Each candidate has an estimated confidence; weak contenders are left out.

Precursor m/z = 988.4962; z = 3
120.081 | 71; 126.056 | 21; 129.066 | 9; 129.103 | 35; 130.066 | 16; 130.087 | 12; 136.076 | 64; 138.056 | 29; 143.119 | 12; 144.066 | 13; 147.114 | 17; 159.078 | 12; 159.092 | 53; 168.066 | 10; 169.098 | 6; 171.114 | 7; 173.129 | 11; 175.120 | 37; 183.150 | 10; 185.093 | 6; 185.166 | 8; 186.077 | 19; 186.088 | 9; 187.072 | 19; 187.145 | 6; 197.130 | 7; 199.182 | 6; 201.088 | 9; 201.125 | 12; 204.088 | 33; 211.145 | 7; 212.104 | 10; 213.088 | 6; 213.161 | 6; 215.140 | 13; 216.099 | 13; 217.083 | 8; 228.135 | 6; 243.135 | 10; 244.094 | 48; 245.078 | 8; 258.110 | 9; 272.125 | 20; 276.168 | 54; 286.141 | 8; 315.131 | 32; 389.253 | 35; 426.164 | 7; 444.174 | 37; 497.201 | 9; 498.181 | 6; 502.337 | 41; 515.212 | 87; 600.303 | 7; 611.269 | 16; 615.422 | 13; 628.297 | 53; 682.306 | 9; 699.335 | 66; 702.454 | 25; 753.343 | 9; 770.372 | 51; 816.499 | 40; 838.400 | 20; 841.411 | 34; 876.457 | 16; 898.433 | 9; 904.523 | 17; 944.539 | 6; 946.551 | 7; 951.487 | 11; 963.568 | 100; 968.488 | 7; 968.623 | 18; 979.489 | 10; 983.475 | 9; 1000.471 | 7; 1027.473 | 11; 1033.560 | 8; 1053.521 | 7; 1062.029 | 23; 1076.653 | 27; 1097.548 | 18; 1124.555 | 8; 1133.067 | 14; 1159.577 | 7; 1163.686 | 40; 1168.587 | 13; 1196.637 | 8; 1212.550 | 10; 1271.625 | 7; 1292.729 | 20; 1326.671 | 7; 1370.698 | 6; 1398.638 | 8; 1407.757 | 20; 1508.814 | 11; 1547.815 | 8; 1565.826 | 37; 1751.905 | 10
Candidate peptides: {"(cam)-ADAEALAAAGEGQWGTDESIFNSILITR": "uncertain", "AD(cam)AEALAAAGEGQWGTDESIFNSILITR": "outside chance"}
Too few site-determining ions to place the modification firmly.
Precursor neutral mass: 2962.467 Da
Fragment ions for the leading candidate: imm F 120.08; b1 129.07; int(GT) 159.08; imm W 159.09; int(SI-CO) 173.13; y1 175.12; int(GQ) 186.09; int(DA) 187.07; int(IT-CO) 187.15; int(IT-H2O) 197.13; int(AE) 201.09; int(SI) 201.13; int(IT) 215.14; a2 216.10; int(TD) 217.08; b2 244.09; int(DE) 245.08; int(AGE) 258.11; int(AEA) 272.13; y2 276.17; b3 315.13; y3 389.25; b4-H2O 426.16; b4 444.17; b5-H2O 497.20; y4 502.34; b5 515.21; a6 600.30; y5 615.42; b6 628.30; b7 699.34; y6 702.45; b8 770.37; y7 816.50; b9 841.41; y15 2+ 876.46; b10 898.43; y8 963.57; b11 1027.47; y19-NH3 2+ 1053.52; y19 2+ 1062.03; y9 1076.65; y20 2+ 1097.55; y21-NH3 2+ 1124.56; y21 2+ 1133.07; y22-H2O 2+ 1159.58; y10 1163.69; y22 2+ 1168.59; b13 1212.55; y11 1292.73; b14 1398.64; y12 1407.76; y13 1508.81; y14-H2O 1547.82; y14 1565.83; y15 1751.91

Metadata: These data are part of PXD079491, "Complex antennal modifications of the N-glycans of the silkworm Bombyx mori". Material from Bombyx mori was analysed. Protease used: trypsin. Mass spectrometer: Q Exactive HF. Fragmentation method: HCD.